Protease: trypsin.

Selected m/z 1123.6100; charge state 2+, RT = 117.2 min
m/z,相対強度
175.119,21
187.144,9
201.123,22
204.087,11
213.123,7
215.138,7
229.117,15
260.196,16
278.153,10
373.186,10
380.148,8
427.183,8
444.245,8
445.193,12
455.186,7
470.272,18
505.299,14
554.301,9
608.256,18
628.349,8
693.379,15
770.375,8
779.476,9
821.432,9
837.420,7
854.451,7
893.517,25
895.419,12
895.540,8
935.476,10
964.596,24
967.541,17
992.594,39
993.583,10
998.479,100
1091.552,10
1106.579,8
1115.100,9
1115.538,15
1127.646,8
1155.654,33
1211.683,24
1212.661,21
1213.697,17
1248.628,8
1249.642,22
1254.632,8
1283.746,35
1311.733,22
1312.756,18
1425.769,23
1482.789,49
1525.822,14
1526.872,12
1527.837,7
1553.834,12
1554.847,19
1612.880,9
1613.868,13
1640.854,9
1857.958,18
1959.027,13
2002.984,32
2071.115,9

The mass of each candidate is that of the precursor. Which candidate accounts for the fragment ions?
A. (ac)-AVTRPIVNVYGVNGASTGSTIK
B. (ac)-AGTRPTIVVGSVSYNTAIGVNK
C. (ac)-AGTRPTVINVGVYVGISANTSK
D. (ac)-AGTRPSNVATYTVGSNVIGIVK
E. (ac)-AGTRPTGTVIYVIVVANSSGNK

It is A, (ac)-AVTRPIVNVYGVNGASTGSTIK.

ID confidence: 99%
Fragment annotation:
260.196	y2
505.299	y5
693.379	y7
821.432	y9
935.476	y10
1091.552	y12
1254.632	y13
213.123	b2
470.272	b4
779.476	b7
893.517	b8
992.594	b9
1155.654	b10
1212.661	b11
1311.733	b12
1425.769	b13
1482.789	b14
1553.834	b15
1640.854	b16
964.596	a9
1127.646	a10
1283.746	a12
1612.880	a16
1115.100	precursor-NH3++
1554.847	b15 isotope